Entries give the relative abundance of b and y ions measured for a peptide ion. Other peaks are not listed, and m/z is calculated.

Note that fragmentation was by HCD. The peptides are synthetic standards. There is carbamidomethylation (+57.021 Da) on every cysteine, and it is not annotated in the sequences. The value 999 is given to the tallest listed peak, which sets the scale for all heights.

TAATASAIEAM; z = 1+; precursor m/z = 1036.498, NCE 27
887.447(174) <b10>
816.410(438) <b9>
574.283(999) <b7>
503.246(307) <b6>
416.214(382) <b5>

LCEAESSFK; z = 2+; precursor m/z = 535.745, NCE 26
957.398(349) <y8>
924.377(1) <b8>
797.368(999) <y7>
777.308(2) <b7>
690.276(2) <b6>
668.325(339) <y6>
603.244(11) <b5>
597.288(107) <y5>
479.203(482) <y8(2+)>
474.202(24) <b4>
468.245(114) <y4>
403.165(83) <b3>
381.213(38) <y3>
294.181(36) <y2>
274.122(454) <b2>
147.113(34) <y1>

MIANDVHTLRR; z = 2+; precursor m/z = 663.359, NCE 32
781.479(55) <y6>
682.411(68) <y5>
597.839(86) <y10(2+)>
545.352(37) <y4>
545.239(98) <b5>
541.297(177) <y9(2+)>
448.757(55) <y7(2+)>
391.243(999) <y6(2+)>
341.709(68) <y5(2+)>
316.169(66) <b3>
245.132(185) <b2>
175.119(918) <y1>

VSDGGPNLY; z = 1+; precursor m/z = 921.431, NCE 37
740.357(171) <b8>
627.273(519) <b7>
563.282(88) <y5>
513.230(280) <b6>
506.261(999) <y4>
416.178(635) <b5>
409.208(246) <y3>
359.156(220) <b4>
302.135(206) <b3>
295.165(745) <y2>
187.108(512) <b2>
182.081(529) <y1>

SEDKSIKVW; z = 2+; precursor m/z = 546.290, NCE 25
887.483(804) <b8>
875.499(198) <y7>
788.415(401) <b7>
760.472(112) <y6>
660.320(177) <b6>
632.377(190) <y5>
547.236(95) <b5>
545.345(83) <y4>
460.204(101) <b4>
444.245(556) <b8(2+)>
438.253(483) <y7(2+)>
432.261(135) <y3>
394.711(45) <b7(2+)>
380.739(97) <y6(2+)>
332.109(112) <b3>
304.166(408) <y2>
217.082(251) <b2>
205.097(999) <y1>

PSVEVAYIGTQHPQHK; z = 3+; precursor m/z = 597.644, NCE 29
1045.554(271) <y9>
932.470(684) <y8>
875.448(199) <y7>
847.436(999) <y15(2+)>
803.920(682) <y14(2+)>
774.401(200) <y6>
754.386(705) <y13(2+)>
754.381(705) <b14(2+)>
746.372(419) <b7>
689.865(590) <y12(2+)>
646.342(329) <y5>
641.825(175) <b12(2+)>
640.331(709) <y11(2+)>
604.812(276) <y10(2+)>
583.309(442) <b6>
523.281(294) <y9(2+)>
512.271(256) <b5>
509.283(805) <y4>
466.738(181) <y8(2+)>
438.228(143) <y7(2+)>
413.203(339) <b4>
284.172(397) <y2>
185.092(906) <b2>
147.113(545) <y1>

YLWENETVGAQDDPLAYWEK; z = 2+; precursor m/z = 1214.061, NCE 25
1835.845(90) <y16>
1721.802(35) <y15>
1592.759(224) <y14>
1521.649(44) <b13>
1491.711(236) <y13>
1392.643(999) <y12>
1335.622(116) <y11>
1264.584(221) <y10>
1163.537(36) <b10>
1136.526(93) <y9>
1075.987(252) <y18(2+)>
1035.478(163) <b8>
1021.499(133) <y8>
936.410(41) <b7>
906.472(336) <y7>
835.362(108) <b6>
706.320(46) <b5>
696.335(159) <y5>
625.298(273) <y4>
592.277(38) <b4>
463.234(52) <b3>
462.235(322) <y3>
276.155(45) <y2>

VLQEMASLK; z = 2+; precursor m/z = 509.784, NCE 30
919.492(218) <y8>
806.408(999) <y7>
678.349(508) <y6>
549.307(209) <y5>
470.261(15) <b4>
460.250(79) <y8(2+)>
418.266(156) <y4>
403.707(69) <y7(2+)>
347.229(153) <y3>
341.218(44) <b3>
275.157(14) <y5(2+)>
260.197(54) <y2>
213.160(294) <b2>
147.113(72) <y1>

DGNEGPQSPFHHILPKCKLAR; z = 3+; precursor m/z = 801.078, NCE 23
1143.600(74) <y20(2+)>
1058.068(159) <y18(2+)>
993.546(999) <y17(2+)>
985.598(100) <y8>
965.036(832) <y16(2+)>
872.513(340) <y7>
852.480(464) <y14(2+)>
808.964(548) <y13(2+)>
765.360(421) <b14(2+)>
708.818(177) <b13(2+)>
686.903(69) <y11(2+)>
473.163(107) <b5>
436.760(137) <y7(2+)>
416.141(180) <b4>
287.099(159) <b3>
175.119(156) <y1>

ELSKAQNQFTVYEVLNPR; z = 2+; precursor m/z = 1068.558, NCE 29
1864.944(130) <b16>
1678.855(921) <y14>
1607.818(683) <y13>
1479.759(678) <y12>
1365.716(469) <y11>
1246.643(128) <b11>
1237.658(806) <y10>
1090.589(751) <y9>
1046.526(123) <b9>
1004.037(154) <y17(2+)>
989.541(376) <y8>
947.495(590) <y16(2+)>
903.979(343) <y15(2+)>
899.458(106) <b8>
890.473(999) <y7>
804.412(84) <y13(2+)>
771.400(201) <b7>
727.410(406) <y6>
657.357(331) <b6>
598.367(386) <y5>
529.298(421) <b5>
499.299(392) <y4>
458.261(136) <b4>
386.215(405) <y3>
272.172(726) <y2>
243.134(84) <b2>
175.119(96) <y1>

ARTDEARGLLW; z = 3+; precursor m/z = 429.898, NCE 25
970.506(3) <b9>
644.388(3) <y5>
573.263(17) <b5>
542.299(999) <b10(2+)>
485.757(255) <b9(2+)>
444.220(14) <b4>
429.215(29) <b8(2+)>
400.704(14) <b7(2+)>
318.181(19) <y2>
228.146(2) <b2>
205.097(182) <y1>

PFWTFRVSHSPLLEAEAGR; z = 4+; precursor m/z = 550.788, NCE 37
1245.616(60) <b10>
1158.584(60) <b9>
1021.525(138) <b8>
955.521(106) <y9>
885.468(100) <y16(2+)>
858.468(124) <y8>
835.425(60) <b6>
745.384(685) <y7>
728.380(243) <b12(2+)>
671.838(219) <b11(2+)>
632.300(999) <y6>
623.312(599) <b10(2+)>
579.796(161) <b9(2+)>
532.255(86) <b4>
503.257(948) <y5>
478.264(71) <y9(2+)>
448.228(85) <b11(3+)>
432.220(412) <y4>
431.208(69) <b3>
415.877(78) <b10(3+)>
386.866(114) <b9(3+)>
303.178(500) <y3>
245.128(329) <b2>
232.140(160) <y2>
175.119(361) <y1>

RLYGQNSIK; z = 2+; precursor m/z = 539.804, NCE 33
932.495(369) <b8>
922.499(48) <y8>
819.411(999) <b7>
809.415(68) <y7>
732.379(779) <b6>
646.352(37) <y6>
618.336(704) <b5>
490.277(169) <b4>
461.272(47) <y4>
433.256(269) <b3>
410.209(331) <b7(2+)>
405.211(18) <y7(2+)>
366.693(122) <b6(2+)>
347.229(103) <y3>
309.672(67) <b5(2+)>
270.192(116) <b2>
260.197(192) <y2>
245.642(8) <b4(2+)>
147.113(775) <y1>

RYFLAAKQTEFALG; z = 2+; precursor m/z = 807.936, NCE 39
1208.642(73) <b10>
978.552(157) <b8>
850.493(473) <b7>
722.398(999) <b6>
651.361(553) <b5>
604.825(77) <b10(2+)>
580.324(316) <b4>
540.303(106) <b9(2+)>
489.780(128) <b8(2+)>
467.240(82) <b3>
189.123(200) <y2>